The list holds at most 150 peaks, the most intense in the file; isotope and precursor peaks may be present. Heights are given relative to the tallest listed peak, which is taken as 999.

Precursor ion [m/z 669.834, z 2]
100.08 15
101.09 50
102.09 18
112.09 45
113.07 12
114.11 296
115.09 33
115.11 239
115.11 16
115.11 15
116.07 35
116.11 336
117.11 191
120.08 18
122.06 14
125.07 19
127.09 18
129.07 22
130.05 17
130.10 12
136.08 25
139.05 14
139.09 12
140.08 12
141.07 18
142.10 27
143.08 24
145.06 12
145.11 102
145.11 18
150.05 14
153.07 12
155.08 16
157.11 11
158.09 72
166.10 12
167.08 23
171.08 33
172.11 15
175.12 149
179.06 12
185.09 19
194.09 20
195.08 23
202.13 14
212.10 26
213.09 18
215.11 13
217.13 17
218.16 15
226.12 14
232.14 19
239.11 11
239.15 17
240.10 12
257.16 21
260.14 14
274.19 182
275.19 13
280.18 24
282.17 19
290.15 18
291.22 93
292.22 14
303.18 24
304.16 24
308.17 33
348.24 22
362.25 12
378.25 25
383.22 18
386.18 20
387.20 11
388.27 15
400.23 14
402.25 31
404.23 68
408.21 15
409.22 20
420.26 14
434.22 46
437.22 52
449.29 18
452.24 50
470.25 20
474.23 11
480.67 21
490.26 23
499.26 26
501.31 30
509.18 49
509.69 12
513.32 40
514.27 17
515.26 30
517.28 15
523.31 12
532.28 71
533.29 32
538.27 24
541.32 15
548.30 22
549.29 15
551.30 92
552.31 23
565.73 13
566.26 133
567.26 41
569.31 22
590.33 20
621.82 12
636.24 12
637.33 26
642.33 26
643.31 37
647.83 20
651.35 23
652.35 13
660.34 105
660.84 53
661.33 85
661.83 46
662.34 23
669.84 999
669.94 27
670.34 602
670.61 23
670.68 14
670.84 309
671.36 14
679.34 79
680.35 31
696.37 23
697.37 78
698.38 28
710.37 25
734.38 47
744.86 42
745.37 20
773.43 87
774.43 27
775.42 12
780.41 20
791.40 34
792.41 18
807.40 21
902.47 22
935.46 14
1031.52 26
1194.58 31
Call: (itraq4)-YEELQQTAGR [0.90]
Modified residues: an iTRAQ 4-plex tag on the N-terminus | Molecular formula: C54[13C]3H91N16[15N]O20 | Calculated monoisotopic mass: 1337.6697 Da | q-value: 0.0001 | Source protein: Keratin, type II cytoskeletal 5 (KRT5, P13647) | Location: 365-374 | Residues the ladder does not order: none
Interpreted peaks: R-NH3 immonium (112.09), tag reporter (114.11), tag reporter (115.11), tag reporter (115.11), tag reporter (115.11), tag reporter (116.11), tag reporter (117.11), Y immonium (136.08), tag ion (145.11), y1-H2O (157.11), y1-NH3 (158.09), y1 (175.12), y2-NH3 (215.11), y2 (232.14), a1 (280.18), y3 (303.18), b1 (308.17), y4-NH3 (387.20), y4 (404.23), a2 (409.22), b2 (437.22), y5-H2O (514.27), y5-NH3 (515.26), y5 (532.28), y5+i (533.29), a3 (538.27), b3 (566.26), b3+i (567.26), y6-H2O (642.33), y6-NH3 (643.31), a4 (651.35), a4+i (652.35), y6 (660.34), parent-NH3^2 (661.33), parent-NH3^2+i (661.83), parent-NH3^2+2i (662.34), parent^2 (669.84), parent^2+i (670.34), parent^2+2i (670.84), b4 (679.34), b4+i (680.35), y7 (773.43), y7+i (774.43), b5 (807.40), y8 (902.47), b6 (935.46), y9 (1031.52)

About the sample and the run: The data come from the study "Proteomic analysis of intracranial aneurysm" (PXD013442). Sample from Homo sapiens. Conditions of this sample: material: brain vessel tissue; groups in itraq mix: control and three intracranial aneurysm subgroups (pooled). Protein digestion was performed with trypsin. Which instrument and fragmentation? LTQ Orbitrap and HCD.